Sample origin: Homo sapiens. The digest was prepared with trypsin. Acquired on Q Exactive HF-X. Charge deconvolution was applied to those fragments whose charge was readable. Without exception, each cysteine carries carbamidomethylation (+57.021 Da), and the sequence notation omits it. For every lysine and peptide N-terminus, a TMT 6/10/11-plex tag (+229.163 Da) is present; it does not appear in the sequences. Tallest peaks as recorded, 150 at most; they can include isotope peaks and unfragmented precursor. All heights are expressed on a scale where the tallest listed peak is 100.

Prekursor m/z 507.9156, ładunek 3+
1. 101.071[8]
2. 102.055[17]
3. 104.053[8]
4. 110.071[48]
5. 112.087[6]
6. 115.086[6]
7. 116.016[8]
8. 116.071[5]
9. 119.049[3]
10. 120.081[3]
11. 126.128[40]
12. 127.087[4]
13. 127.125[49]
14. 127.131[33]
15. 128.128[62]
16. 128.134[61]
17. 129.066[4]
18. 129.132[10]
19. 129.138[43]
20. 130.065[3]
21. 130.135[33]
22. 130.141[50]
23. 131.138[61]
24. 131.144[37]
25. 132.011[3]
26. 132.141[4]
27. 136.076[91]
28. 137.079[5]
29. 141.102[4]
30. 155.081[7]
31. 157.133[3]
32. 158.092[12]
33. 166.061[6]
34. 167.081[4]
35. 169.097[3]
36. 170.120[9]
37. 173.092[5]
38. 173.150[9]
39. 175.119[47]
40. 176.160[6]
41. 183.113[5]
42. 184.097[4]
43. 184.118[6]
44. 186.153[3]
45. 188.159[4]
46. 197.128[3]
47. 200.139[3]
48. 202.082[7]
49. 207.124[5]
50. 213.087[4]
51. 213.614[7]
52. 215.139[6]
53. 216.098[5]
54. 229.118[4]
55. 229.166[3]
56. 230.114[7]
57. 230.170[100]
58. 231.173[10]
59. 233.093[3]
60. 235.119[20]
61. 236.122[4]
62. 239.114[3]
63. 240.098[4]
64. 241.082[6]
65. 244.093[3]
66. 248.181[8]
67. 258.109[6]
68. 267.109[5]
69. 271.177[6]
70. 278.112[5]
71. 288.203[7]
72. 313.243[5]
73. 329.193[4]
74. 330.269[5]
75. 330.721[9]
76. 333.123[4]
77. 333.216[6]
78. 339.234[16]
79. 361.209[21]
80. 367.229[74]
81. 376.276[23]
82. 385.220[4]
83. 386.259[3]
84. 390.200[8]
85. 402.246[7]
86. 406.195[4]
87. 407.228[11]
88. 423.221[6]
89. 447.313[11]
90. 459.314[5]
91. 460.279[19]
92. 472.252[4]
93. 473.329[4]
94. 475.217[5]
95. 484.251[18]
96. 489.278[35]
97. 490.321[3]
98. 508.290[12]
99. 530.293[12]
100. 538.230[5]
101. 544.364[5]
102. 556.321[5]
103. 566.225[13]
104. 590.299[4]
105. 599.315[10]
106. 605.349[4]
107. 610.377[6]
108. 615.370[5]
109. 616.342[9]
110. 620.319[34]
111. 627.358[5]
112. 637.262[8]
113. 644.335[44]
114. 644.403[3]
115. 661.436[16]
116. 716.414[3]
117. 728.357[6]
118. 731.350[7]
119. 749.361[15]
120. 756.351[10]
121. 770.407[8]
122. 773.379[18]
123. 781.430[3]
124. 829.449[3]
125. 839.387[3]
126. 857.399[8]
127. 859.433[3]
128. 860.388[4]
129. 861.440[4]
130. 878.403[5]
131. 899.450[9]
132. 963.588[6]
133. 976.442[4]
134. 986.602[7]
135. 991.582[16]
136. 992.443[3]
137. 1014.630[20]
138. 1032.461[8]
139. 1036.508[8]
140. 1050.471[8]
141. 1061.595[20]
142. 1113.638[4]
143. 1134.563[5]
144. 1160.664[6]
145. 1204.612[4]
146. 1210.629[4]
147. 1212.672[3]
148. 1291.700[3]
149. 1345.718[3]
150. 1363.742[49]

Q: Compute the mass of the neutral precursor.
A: 1520.725 Da, found by subtracting 1.00728 from the m/z and multiplying the difference by 3.

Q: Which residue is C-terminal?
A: It is arginine (R).

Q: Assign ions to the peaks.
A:
175.119	y1
288.203	y2
402.246	y3
489.278	y4
620.319	y5
749.361	y6
878.403	y7
992.443	y8
367.229	b1
184.118	b1^2+
530.293	b2
644.335	b3
773.379	b4
158.092	y1-17
271.177	y2-17
385.220	y3-17
472.252	y4-17
731.350	y6-18
860.388	y7-18
756.351	b4-17
339.234	a1
616.342	a3
202.082	internal SN
216.098	internal NE-28
244.093	internal NE
278.112	internal YN
333.123	internal MSN
102.055	imm. E
104.053	imm. M
110.071	imm. H
112.087	imm. R-17
136.076	imm. Y
230.170	tag ion
126.128	tag reporter
127.125	tag reporter
127.131	tag reporter
128.128	tag reporter
128.134	tag reporter
129.132	tag reporter
129.138	tag reporter
130.135	tag reporter
130.141	tag reporter
131.138	tag reporter
131.144	tag reporter
132.141	tag reporter isotope
137.079	imm. Y isotope
231.173	tag ion isotope

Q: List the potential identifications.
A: {"HYNEEMSNLR": "99%"}

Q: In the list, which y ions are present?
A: y1, y2, y3, y4, y5, y6, y7 and y8.